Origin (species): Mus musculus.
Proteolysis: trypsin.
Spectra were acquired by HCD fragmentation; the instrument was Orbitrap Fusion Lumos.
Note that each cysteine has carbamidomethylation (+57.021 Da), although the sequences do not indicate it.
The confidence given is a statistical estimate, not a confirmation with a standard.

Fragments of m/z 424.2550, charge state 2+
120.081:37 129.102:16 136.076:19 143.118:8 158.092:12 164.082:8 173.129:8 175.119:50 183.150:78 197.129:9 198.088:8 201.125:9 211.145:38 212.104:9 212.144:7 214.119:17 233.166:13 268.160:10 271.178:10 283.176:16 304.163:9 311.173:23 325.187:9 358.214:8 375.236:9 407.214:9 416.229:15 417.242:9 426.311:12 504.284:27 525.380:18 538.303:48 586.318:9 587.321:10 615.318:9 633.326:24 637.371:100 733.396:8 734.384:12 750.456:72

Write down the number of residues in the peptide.
The peptide is 7 residues long.

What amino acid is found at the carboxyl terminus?
That is arginine (R).

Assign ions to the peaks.
* 175.119 = y1
* 375.236 = y3
* 538.303 = y4
* 637.371 = y5
* 750.456 = y6
* 211.145 = b2
* 158.092 = y1-NH3
* 271.178 = y2-NH3
* 358.214 = y3-NH3
* 183.150 = a2
* 173.129 = internal SL-CO
* 201.125 = internal SL
* 136.076 = imm Y

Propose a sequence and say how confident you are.
PLVYSLR (very high, 99%)

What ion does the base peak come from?
You are looking at y5 at m/z 637.371, which corresponds to the last 5 residues (VYSLR), charge 1+.